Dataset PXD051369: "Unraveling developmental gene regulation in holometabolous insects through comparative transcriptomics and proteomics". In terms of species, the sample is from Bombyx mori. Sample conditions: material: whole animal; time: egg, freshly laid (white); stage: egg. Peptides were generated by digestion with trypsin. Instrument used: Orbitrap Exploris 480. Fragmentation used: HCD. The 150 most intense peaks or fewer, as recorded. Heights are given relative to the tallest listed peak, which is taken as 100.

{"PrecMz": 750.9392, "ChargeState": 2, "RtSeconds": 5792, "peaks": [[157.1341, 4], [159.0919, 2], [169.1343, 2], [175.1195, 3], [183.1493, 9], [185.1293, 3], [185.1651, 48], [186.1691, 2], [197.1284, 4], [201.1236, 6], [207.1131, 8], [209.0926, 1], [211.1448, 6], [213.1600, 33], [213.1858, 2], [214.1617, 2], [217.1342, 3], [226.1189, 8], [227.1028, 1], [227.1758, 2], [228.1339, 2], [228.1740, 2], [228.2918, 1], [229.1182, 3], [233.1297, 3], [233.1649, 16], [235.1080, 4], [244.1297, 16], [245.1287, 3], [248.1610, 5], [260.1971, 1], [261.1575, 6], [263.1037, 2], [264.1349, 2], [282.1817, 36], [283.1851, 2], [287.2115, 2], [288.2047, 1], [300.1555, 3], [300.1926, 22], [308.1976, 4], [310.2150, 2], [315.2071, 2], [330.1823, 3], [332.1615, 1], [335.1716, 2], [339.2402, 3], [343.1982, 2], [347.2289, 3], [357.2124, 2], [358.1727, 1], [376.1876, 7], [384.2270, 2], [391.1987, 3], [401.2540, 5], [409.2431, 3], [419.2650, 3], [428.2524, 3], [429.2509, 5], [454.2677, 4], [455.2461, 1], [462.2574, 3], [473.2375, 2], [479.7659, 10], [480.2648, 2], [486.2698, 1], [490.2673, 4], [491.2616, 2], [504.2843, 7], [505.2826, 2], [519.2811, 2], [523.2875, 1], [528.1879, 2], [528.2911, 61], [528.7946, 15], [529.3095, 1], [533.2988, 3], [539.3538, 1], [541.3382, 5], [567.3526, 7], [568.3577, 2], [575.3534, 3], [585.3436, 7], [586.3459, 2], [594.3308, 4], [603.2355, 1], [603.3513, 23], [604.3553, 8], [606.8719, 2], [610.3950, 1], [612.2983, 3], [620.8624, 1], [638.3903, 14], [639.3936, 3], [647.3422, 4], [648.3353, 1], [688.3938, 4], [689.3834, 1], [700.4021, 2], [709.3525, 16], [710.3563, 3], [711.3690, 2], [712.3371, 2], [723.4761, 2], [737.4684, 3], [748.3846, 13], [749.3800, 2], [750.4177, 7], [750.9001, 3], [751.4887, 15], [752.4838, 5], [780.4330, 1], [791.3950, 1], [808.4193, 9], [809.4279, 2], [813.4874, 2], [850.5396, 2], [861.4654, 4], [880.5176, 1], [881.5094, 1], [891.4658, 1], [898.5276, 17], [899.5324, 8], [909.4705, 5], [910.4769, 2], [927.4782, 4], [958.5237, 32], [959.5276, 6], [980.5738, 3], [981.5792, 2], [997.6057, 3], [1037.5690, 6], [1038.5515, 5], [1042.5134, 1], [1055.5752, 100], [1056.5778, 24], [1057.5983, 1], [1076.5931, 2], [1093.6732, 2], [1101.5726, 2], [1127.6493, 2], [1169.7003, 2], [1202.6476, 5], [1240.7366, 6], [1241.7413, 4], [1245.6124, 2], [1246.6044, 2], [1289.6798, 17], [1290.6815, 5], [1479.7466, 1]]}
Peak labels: 688.3938 [y6] | 898.5276 [y8 +PI] | 997.6057 [y9 +V] | 261.1575 [b2 +LF] | 376.1876 [b3 +D] | 504.2843 [b4 +K] | 603.3513 [b5 +V] | 700.4021 [b6 +P] | 813.4874 [b7 +I] | 1169.7003 [b10 +KDL] | 585.3436 [b10^2+] | 1240.7366 [b11 +A] | 620.8624 [b11^2+] | 880.5176 [y8-H2O] | 881.5094 [y8-NH3] | 980.5738 [y9-NH3] | 358.1727 [b3-H2O] | 486.2698 [b4-H2O] | 233.1649 [a2] | 575.3534 [a5] | 505.2826 [b4 13C] | 604.3553 [b5 13C] | 899.5324 [y8 13C] | 981.5792 [y9-NH3 13C] | 1241.7413 [b11 13C]
Shortlist:
1. LFDKVPIKDLALE - 0.90
Error: +2.6 ppm; Matched intensity: 15%; Bond coverage: 8 of 12; Species: Bombyx mori
Further peaks fit a co-eluting peptide: VISFPPITNADVTK (2+, m/z 751.42): 213.1600 [b2] | 248.1610 [y2] | 300.1926 [b3] | 347.2289 [y3] | 462.2574 [y4] | 647.3422 [y6] | 748.3846 [y7] | 861.4654 [y8] | 958.5237 [y9] | 1055.5752 [y10] | 1202.6476 [y11] | 1289.6798 [y12]